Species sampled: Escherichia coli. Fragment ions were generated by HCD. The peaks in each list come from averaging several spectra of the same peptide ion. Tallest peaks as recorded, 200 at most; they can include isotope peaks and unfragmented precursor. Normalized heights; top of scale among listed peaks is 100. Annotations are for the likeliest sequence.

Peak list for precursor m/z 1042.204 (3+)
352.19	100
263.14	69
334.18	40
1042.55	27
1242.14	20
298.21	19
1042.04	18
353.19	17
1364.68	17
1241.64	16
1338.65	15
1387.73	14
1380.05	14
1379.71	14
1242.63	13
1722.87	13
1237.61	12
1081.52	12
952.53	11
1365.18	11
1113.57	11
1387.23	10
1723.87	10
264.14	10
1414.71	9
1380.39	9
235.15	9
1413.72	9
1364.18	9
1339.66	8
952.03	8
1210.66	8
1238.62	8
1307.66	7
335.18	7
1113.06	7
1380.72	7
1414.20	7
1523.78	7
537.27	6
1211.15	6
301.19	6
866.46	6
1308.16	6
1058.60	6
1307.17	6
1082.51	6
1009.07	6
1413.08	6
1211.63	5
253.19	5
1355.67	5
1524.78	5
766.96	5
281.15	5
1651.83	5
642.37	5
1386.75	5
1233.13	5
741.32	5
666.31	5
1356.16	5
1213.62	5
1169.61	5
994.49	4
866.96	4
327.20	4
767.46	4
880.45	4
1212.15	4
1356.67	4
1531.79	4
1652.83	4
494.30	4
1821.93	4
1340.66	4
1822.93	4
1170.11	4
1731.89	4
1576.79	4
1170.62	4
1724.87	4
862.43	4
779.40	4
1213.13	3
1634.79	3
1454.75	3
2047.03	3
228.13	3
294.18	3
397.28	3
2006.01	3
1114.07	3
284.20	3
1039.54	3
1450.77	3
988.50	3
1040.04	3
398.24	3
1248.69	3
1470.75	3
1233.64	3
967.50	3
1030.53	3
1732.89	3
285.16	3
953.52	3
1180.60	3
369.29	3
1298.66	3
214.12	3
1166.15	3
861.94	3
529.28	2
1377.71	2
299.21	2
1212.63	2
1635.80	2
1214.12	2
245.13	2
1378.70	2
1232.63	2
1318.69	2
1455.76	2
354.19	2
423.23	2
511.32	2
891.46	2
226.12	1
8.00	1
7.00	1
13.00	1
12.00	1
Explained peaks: y11 at 1237.61; y14 +KTG at 1523.78; y15 +Q at 1651.83; y16 +A at 1722.87; y16++ at 861.94; y17 +V at 1821.93; y19++ +QQ at 1039.54; y20++ +F at 1113.06; y21++ +L at 1169.61; y22++ +S at 1213.13; y23++ +G at 1241.64; y24++ +M at 1307.17; y25++ +N(+0.98) at 1364.68; y26++ +V at 1414.20; y27++ +I at 1470.75; b3 +IAI at 298.21; b4 +V at 397.28; y3-NH3 at 334.18; y15-NH3 at 1634.79; y23-H2O++ at 1232.63; y23-NH3++ at 1233.13; y24-NH3++ at 1298.66; y25-H2O++ at 1355.67; b5-H2O at 494.30; b10-NH3 at 1030.53; a4 at 369.29; int. AIV at 284.20; b3 isotope at 299.21; y3-NH3 isotope at 335.18; y16++ isotope at 862.43; y19++ isotope at 1040.04; y20++ isotope at 1113.57; y20++ 2nd isotope at 1114.07; y21++ isotope at 1170.11; y21++ 2nd isotope at 1170.62; y22++ isotope at 1213.62; y22++ 2nd isotope at 1214.12; y23-NH3++ isotope at 1233.64; y11 isotope at 1238.62; y23++ isotope at 1242.14; y23++ 2nd isotope at 1242.63; y24++ isotope at 1307.66; y24++ 2nd isotope at 1308.16; y25-H2O++ isotope at 1356.16; y25-H2O++ 2nd isotope at 1356.67; y25++ isotope at 1365.18; y26++ isotope at 1414.71; y14 isotope at 1524.78; y15-NH3 isotope at 1635.80; y15 isotope at 1652.83; y16 isotope at 1723.87; y16 2nd isotope at 1724.87; y17 isotope at 1822.93
Candidates:
* IAIVN(+0.98)MGSLFQQVAQKTGVSNTLENEFKG: 0.98
Modifications: deamidation on N5
Theoretical neutral mass: 3123.5911 Da
Explained intensity: 38%
Cleavages seen: 14 of 28
Protein match: Chaperone protein Skp (skp, P0AEU7)
Residues: 24-52
Taxon: Escherichia coli
Order not fixed by the main ion series: I1-A2, K16-G18, V19-G29